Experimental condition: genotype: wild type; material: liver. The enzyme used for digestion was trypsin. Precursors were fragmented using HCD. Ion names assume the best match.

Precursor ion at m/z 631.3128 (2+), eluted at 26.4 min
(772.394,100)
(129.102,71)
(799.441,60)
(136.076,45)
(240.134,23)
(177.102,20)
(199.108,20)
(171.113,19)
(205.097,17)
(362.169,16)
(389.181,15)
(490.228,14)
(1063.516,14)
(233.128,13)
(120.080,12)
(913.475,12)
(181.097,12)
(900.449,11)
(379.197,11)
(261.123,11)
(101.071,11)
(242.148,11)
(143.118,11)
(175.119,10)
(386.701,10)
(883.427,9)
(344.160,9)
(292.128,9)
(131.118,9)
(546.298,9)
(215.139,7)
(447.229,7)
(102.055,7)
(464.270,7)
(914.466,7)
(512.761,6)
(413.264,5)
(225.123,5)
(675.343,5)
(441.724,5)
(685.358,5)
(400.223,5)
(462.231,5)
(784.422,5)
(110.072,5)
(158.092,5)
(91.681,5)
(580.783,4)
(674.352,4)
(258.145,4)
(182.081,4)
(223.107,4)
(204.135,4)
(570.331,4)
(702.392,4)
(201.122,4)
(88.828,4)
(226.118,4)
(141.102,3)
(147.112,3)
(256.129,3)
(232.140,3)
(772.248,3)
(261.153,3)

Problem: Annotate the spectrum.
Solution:
101.071	imm Q
102.055	imm E
136.076	imm Y
158.092	y1-17
171.113	a2
175.119	y1
181.097	b2-18
199.108	b2
226.118	int. QP
232.140	y2
233.128	int. PY-28
261.123	int. PY
292.128	int. YQ
344.160	b3-18
362.169	b3
386.701	y7^2+
389.181	int. PYQ
441.724	y8-18^2+
447.229	y4
462.231	a4
490.228	b4
546.298	y5
580.783	y10^2+
675.343	y6
772.394	y7
883.427	y8-17
900.449	y8
1063.516	y9

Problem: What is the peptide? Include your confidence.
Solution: TPYQPEVSQGR
How sure: 0.99
Next best: none found

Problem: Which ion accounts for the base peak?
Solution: m/z 772.394 is assigned as y7, that is, the last 7 residues (PEVSQGR), charge 1+.